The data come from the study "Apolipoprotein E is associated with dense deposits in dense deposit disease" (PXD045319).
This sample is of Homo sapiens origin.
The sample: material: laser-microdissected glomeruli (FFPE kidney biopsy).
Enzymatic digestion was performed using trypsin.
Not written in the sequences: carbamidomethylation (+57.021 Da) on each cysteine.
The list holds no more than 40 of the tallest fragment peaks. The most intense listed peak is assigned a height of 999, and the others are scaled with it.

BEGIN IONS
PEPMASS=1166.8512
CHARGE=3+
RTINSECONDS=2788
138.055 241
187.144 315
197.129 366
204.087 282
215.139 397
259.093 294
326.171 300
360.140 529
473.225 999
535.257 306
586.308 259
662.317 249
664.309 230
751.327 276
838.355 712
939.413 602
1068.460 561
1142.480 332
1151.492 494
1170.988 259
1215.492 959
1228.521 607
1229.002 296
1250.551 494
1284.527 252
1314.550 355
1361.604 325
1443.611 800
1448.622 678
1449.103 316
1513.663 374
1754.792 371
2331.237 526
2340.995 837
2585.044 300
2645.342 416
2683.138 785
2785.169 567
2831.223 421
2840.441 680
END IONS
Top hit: LTEELQTVEN(deam)GYHDNPTLEVM(ox)ETSSEMQEK
Probability: 98%
Modifications: deamidation on N10 and oxidation on M21
Precursor mass error: -0.6 ppm
Share of listed intensity explained: 77%
Taxon: Homo sapiens
Measured neutral mass: 3497.532 Da
Explained peaks: 535.26 -> y4+, 664.31 -> y5+, 751.33 -> y6+, 838.36 -> y7+, 939.41 -> y8+, 1068.46 -> y9+, 1215.49 -> y10+, 1314.55 -> y11+, 1443.61 -> y12+, 1754.79 -> y15+, 1142.48 -> y19++, 2341.00 -> y20+, 1170.99 -> y20++, 1228.52 -> y21++, 2585.04 -> y22+, 2785.17 -> y24+, 1513.66 -> y26++, 215.14 -> b2+, 473.23 -> b4+, 586.31 -> b5+, 1151.49 -> y10-CH4SO+, 1250.55 -> y11-CH4SO+, 1284.53 -> y22-NH3++, 1448.62 -> y25-NH3++, 197.13 -> b2-H2O+, 326.17 -> b3-H2O+, 1361.60 -> b12-NH3+, 187.14 -> a2+, 259.09 -> internal EE, 360.14 -> internal TEE